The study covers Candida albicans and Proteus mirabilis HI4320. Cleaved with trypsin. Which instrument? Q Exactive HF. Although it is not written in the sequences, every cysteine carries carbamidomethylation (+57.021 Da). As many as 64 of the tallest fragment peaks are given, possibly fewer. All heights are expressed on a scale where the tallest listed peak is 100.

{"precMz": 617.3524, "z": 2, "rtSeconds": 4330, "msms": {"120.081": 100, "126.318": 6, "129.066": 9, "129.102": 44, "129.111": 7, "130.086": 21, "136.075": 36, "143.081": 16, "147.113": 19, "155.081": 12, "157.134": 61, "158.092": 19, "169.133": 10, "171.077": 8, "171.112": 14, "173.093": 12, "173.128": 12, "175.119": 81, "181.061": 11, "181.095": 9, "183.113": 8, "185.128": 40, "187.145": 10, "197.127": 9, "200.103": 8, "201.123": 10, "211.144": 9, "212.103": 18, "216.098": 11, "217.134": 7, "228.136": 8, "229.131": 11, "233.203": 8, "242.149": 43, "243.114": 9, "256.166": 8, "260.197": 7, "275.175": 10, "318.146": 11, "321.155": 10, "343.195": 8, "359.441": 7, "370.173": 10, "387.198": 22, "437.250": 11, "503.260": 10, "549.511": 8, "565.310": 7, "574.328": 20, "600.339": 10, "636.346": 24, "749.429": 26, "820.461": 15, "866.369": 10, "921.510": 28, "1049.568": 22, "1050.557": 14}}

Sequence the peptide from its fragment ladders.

Given a precursor m/z of 617.3524 and a charge of 2+, the neutral mass equals 1232.690 Da.

The y series is read from the C-terminus and starts from water plus a proton (19.018):
y1 175.119: +156.101 = R
y3 437.250: +262.131 = tentatively V + Y, order unknown
y4 565.310: +128.060 = Q
y5 636.346: +71.036 = A
y6 749.429: +113.083 = L/I
y7 820.461: +71.032 = A
y8 921.510: +101.049 = T
y ion 1049.568: +128.058 = tentatively Q, or A + G, order unknown
The last y ion falls 184.13 short of MH+, which corresponds to tentatively A + L/I, order unknown

b series read N-terminus first; origin at a proton (1.007):
b2 185.128: +184.121 = tentatively A + L/I, order unknown
b3 242.149: +57.021 = G

Between the cleavages of b 242.149 and y 921.510, by the precursor mass: 71.05 = A

Together the steps give <gap 184.121>GATALAQ<gap 262.131>R, with each open stretch written as its mass. Mass does not tell L from I, so L stands for either.

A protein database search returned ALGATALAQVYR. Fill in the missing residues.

Gap 184.121 -> AL (184.121)
Gap 262.131 -> VY (262.132)
The whole peptide comes to 1232.688 Da, against 1232.690 measured.

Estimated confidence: 0.99
Fragment ions:
internal GA: 129.066
imm Y: 136.075
internal AT-18: 155.081
a2: 157.134
y1-17: 158.092
internal LG: 171.112
internal AT: 173.093
y1: 175.119
b2: 185.128
internal AQ: 200.103
internal QV: 228.136
b3: 242.149
internal ALA: 256.166
y2-17: 321.155
internal LGAT: 343.195
y3: 437.250
y4: 565.310
y5: 636.346
y6: 749.429
y7: 820.461
y8: 921.510
y10: 1049.568